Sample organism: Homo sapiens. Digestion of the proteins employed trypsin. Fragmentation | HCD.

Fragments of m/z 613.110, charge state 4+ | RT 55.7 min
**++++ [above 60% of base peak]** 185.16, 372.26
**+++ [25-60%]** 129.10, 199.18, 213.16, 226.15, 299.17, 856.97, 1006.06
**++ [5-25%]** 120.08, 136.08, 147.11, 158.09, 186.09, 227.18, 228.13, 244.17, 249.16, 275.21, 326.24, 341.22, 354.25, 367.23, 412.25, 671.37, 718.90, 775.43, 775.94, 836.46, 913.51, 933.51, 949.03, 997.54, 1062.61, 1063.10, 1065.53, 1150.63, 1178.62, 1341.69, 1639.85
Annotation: a2 at 185.16 | y3 at 372.26 | b2 at 213.16 | int(LL-CO) at 199.18 | y1-H2O at 129.10 | int(PK) at 226.15 | y14^2+ at 856.97 | int(LNA) at 299.17 | y17^2+ at 1006.06 | int(LLNA) at 412.25 | int(LL) at 227.18 | imm Y at 136.08 | y15^2+ at 913.51 | y16^2+ at 949.03 | int(LN) at 228.13 | int(LLN) at 341.22 | int(NA) at 186.09 | y12^2+ at 718.90 | y7 at 836.46 | b3 at 326.24 | y9 at 1150.63 | y1 at 147.11 | int(NA-CO) at 158.09 | imm F at 120.08 | y2 at 275.21 | y3-H2O at 354.25 | y17-NH3^2+ at 997.54
Possible peptides:
  LVLLNAIYLSAKWKTTFDPKK	0.99
Modifications: none | Calculated monoisotopic mass: 2448.4145 Da | Bond coverage: 12 of 20 | Protein match: Plasma protease C1 inhibitor (SERPING1, P05155) | Position in protein: 287-307 | Measured neutral mass: 2448.411 Da | Order not fixed by the main ion series: L1-V2, Y8-L9, S10-K12, W13-K14, T15-D18